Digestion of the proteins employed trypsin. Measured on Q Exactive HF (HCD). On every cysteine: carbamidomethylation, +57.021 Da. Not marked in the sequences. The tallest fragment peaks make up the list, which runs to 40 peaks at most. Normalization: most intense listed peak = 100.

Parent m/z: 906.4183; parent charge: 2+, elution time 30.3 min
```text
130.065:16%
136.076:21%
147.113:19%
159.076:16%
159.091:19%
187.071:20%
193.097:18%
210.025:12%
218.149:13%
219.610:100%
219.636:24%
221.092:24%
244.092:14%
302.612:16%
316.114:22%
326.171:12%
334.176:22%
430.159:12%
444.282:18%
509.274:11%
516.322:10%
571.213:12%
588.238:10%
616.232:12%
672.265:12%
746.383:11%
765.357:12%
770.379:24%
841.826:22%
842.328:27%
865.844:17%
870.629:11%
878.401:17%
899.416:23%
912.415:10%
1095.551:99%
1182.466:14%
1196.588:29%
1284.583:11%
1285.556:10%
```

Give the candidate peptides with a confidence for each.
  DAENWTPVEGGFQYAK (0.99)

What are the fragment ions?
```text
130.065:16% unassigned
136.076:21% immonium Y
147.113:19% y1
159.076:16% a2
159.091:19% immonium W
187.071:20% b2
193.097:18% unassigned
210.025:12% unassigned
218.149:13% y2
219.610:100% unassigned
219.636:24% unassigned
221.092:24% unassigned
244.092:14% internal EN
302.612:16% unassigned
316.114:22% b3
326.171:12% internal PVE
334.176:22% unassigned
430.159:12% b4
444.282:18% unassigned
509.274:11% y4
516.322:10% unassigned
571.213:12% unassigned
588.238:10% a5
616.232:12% b5
672.265:12% unassigned
746.383:11% unassigned
765.357:12% unassigned
770.379:24% y7
841.826:22% unassigned
842.328:27% unassigned
865.844:17% unassigned
870.629:11% unassigned
878.401:17% unassigned
899.416:23% y8
912.415:10% unassigned
1095.551:99% y10
1182.466:14% unassigned
1196.588:29% y11
1284.583:11% unassigned
1285.556:10% b12-H2O
```